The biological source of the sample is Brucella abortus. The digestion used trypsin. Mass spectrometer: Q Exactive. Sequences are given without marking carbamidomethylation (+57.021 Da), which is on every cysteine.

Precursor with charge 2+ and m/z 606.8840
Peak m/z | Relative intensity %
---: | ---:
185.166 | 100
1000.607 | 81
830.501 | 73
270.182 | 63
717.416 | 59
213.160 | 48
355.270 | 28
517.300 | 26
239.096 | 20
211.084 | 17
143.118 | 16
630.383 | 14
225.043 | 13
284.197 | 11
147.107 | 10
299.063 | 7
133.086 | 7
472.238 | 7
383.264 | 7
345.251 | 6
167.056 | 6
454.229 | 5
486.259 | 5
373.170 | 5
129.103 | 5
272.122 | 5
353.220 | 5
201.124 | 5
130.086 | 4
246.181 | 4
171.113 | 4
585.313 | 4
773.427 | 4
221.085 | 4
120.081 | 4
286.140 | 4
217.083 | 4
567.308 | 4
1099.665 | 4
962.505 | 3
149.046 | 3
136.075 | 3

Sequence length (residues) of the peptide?
Residues: 12.

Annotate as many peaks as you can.
246.181: y2 +VK
345.251: y3 +V
517.300: y5 +GD
630.383: y6 +I
717.416: y7 +S
830.501: y8 +I
1000.607: y10 +GI
1099.665: y11 +V
213.160: b2 +LV
270.182: b3 +G
383.264: b4 +I
129.103: y1-H2O
130.086: y1-NH3
185.166: a2
355.270: a4
143.118: GI-CO internal
171.113: GI internal
201.124: IS internal
272.122: GDV internal
284.197: GII internal
286.140: IGD internal
373.170: SIGD internal

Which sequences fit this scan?
LVGIISIGDVVK
Match probability: 99%
Alternative assignments: none found

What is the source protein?
CBS domain protein (BruAb1_1258, Q57CN8), residues 112 to 123.

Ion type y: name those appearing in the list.
y2, y3, y5, y6, y7, y8, y10 and y11.